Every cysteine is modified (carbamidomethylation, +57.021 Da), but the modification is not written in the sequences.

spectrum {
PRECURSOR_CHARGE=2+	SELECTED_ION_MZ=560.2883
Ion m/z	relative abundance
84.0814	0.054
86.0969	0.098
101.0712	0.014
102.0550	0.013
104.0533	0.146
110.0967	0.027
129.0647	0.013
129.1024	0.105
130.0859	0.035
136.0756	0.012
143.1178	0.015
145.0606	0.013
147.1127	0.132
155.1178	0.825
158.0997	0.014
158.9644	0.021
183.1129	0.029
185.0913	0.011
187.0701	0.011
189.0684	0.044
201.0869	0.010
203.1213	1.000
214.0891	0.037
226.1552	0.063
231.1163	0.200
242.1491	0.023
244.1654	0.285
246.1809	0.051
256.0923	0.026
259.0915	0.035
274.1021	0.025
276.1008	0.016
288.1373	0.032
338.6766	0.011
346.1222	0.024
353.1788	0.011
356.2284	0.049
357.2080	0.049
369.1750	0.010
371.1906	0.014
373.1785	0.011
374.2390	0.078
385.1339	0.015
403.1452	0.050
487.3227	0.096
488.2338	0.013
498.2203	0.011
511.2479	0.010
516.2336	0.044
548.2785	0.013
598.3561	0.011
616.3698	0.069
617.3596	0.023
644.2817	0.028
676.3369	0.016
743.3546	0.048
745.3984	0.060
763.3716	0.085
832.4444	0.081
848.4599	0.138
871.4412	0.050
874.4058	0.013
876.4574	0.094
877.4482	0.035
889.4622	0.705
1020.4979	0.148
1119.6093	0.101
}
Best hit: VMGSEELQVK, high, 99%
Modified residues: none
Monoisotopic mass: 1118.5642 Da
Matched intensity: 60%
Backbone bonds with an ion: 8 of 9
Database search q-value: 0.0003
What each peak is: y1 (147.1127), y2 (246.1809), y3 (374.2390), y4 (487.3227), y5 (616.3698), y7 (832.4444), y8 (889.4622), y9 (1020.4979), b2 (231.1163), b3 (288.1373), b8 (874.4058), y1-H2O (129.1024), y1-NH3 (130.0859), y3-H2O (356.2284), y5-H2O (598.3561), a2 (203.1213), GS internal (145.0606), MG internal (189.0684), LQ internal (242.1491), GSE-H2O internal (256.0923), EE internal (259.0915), GSE internal (274.1021), MGS internal (276.1008), SEE internal (346.1222), ELQ-H2O internal (353.1788), ELQ internal (371.1906), GSEE internal (403.1452), immonium K-NH3 (84.0814), immonium L/I (86.0969), immonium Q (101.0712), immonium E (102.0550), immonium M (104.0533)

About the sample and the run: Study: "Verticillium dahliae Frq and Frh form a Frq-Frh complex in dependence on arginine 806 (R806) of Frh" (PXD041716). Sampled organism(s): Verticillium dahliae JR2. The sample: strain: JR2; material: mycelium; medium: simulated xylem medium; time: 2 days; extract: GFP pull-down eluate. The digesting enzyme was trypsin. These spectra were measured on Q Exactive HF. Charge deconvolution was applied to those fragments whose charge was readable.